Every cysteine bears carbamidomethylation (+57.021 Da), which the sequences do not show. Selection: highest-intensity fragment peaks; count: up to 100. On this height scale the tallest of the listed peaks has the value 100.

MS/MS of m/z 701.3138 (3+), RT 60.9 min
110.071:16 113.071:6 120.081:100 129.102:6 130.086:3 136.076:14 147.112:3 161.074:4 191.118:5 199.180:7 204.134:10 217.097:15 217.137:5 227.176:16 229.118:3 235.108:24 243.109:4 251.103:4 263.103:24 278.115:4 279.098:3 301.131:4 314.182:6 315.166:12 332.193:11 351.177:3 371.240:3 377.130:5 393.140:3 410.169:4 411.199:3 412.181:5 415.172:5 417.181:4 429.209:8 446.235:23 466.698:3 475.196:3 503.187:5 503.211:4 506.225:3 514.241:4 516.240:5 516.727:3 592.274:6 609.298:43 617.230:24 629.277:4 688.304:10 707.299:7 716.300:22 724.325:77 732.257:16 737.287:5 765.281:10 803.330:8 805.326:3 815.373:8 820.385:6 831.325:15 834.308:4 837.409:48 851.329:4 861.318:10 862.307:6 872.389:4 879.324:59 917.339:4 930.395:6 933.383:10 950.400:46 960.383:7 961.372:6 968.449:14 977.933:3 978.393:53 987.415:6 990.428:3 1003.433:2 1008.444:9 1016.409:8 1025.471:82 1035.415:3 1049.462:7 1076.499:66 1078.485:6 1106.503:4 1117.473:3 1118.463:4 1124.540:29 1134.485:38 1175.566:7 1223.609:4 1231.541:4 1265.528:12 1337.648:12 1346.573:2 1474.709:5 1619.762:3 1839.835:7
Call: FDSDYHNVVGMLDYNQGK (99%)
PTMs: none; Elemental formula: C92H132N24O31S; Theoretical neutral mass: 2100.9211 Da; Share of listed intensity explained: 72%; Precursor neutral mass: 2100.920 Da; Order taken from the database: S3-Y5
Fragment assignments: 120.08 imm F | 1025.47 y(9) | 724.33 y(6) | 879.32 b(7) | 978.39 b(8) | 837.41 y(7) | 950.40 a(8) | 609.30 y(5) | 1134.49 b(10) | 1124.54 y(10) | 235.11 a(2) | 263.10 b(2) | 446.24 y(4) | 110.07 imm H | 968.45 y(8) | 136.08 imm Y | 315.17 y(3)-NH3 | 1337.65 y(12) | 1265.53 b(11) | 332.19 y(3) | 765.28 b(6) | 861.32 b(7)-H2O | 204.13 y(2) | 1008.44 y(9)-NH3 | 429.21 y(4)-NH3 | 707.30 y(6)-NH3 | 1839.84 y(16) | 960.38 b(8)-H2O | 961.37 b(8)-NH3 | 820.39 y(7)-NH3 | 129.10 y(1)-H2O | 314.18 y(3)-H2O | 862.31 b(7)-NH3 | 592.27 y(5)-NH3 | 415.17 int YHN | 503.19 int SDYH | 737.29 a(6) | 1474.71 y(13) | 243.11 int NQ | 514.24 int YHNV | 1223.61 y(11) | 278.12 int YN | 301.13 int YH | 251.10 int DY-CO | 417.18 int GMLD | 851.33 a(7) | 351.18 int HNV | 147.11 y(1) | 229.12 int LD | 279.10 int DY | 506.23 int LDYN | 393.14 int DYN | 130.09 y(1)-NH3 | 1619.76 y(14)-H2O | 977.93 y(17)²⁺

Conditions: Proteolytic enzyme: trypsin. Instrument: Orbitrap Exploris 480.